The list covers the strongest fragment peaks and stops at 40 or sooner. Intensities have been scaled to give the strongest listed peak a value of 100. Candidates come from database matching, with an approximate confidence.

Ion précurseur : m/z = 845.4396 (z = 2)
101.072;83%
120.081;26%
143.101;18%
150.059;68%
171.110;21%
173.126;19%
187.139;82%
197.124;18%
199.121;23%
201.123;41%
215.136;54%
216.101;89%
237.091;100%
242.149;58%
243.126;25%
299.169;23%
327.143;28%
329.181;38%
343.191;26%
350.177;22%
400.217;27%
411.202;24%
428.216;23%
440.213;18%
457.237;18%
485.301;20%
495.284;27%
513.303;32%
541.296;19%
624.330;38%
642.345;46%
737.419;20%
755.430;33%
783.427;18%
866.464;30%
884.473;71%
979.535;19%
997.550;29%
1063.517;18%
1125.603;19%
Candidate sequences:
* TLQGLEIELQSQLSM (0.50)
* TIQGLEIELQSQLSM (0.50)
The sequence fits with Ile and with Leu.
Peaks accounted for for the leading candidate:
150.059  y1
237.091  y2
350.177  y3
215.136  b2
343.191  b3
400.217  b4
513.303  b5
642.345  b6
755.430  b7
884.473  b8
997.550  b9
1125.603  b10
495.284  b5-H2O
624.330  b6-H2O
737.419  b7-H2O
866.464  b8-H2O
979.535  b9-H2O
201.123  int. LS
242.149  int. LQ
299.169  int. LQG
329.181  int. LQS
428.216  int. QGLE
457.237  int. LQSQ
101.072  Imm-Q

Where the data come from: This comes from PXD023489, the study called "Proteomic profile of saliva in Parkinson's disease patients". The sample is from Homo sapiens. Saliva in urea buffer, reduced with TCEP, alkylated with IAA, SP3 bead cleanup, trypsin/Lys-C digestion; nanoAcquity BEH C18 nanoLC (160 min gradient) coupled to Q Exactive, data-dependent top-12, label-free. The sample: material: saliva. Enzyme used for proteolysis: trypsin. Data acquired on Q Exactive.